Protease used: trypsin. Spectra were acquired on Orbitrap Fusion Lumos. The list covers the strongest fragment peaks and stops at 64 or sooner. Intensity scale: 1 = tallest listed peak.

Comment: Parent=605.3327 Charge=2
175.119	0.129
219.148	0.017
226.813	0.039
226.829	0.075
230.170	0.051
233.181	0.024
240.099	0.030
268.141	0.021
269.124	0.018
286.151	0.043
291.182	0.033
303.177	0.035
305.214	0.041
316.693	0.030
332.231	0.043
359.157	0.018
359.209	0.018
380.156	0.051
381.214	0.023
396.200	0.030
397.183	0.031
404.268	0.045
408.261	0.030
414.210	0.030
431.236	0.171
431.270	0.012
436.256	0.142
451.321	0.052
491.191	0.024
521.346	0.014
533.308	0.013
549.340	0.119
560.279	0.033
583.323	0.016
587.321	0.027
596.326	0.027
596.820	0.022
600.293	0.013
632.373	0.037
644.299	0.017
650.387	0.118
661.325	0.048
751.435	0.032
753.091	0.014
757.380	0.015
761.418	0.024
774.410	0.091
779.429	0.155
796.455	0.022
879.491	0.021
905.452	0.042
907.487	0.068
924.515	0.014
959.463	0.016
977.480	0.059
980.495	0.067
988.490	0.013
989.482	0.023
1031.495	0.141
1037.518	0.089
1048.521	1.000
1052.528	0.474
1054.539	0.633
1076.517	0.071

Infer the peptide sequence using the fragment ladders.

The uncharged mass of the precursor at m/z 605.3327 (2+) is 1208.651 Da.

y series, C-terminal end first, starting from the mass of water plus a proton (19.018):
y1 175.119: +156.101 = R
y2 303.177: +128.058 = Q
y3 431.236: +128.059 = Q
y4 560.279: +129.043 = E
y5 661.325: +101.046 = T
y6 774.410: +113.085 = L/I
Final y -> MH+: 435.25 = M with the terminal +304.21

b series, N-terminal residue first, counted from a proton (1.007):
b1 436.256: +435.249 = M with the terminal +304.21
b2 549.340: +113.084 = L/I
b3 650.387: +101.047 = T
b4 779.429: +129.042 = E
b5 907.487: +128.058 = Q
Last b ion to MH+ minus water: 284.16 = a gap, perhaps Q + R

For the matched peptide, [TMTpro]-MLTEQQR, the calculated mass is 1208.651 Da. These steps cannot tell L from I.

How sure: high, 99%
Peak annotations: 175.119 y1, 286.151 y2-NH3, 303.177 y2, 305.214 whole tag, 359.157 internal-TEQ, 408.261 a1, 414.210 y3-NH3, 431.236 y3, 436.256 b1, 521.346 a2, 549.340 b2, 560.279 y4, 596.326 p-H2O 2+, 596.820 p-NH3 2+, 632.373 b3-H2O, 644.299 y5-NH3, 650.387 b3, 661.325 y5, 751.435 a4, 757.380 y6-NH3, 761.418 b4-H2O, 774.410 y6, 779.429 b4, 879.491 a5, 907.487 b5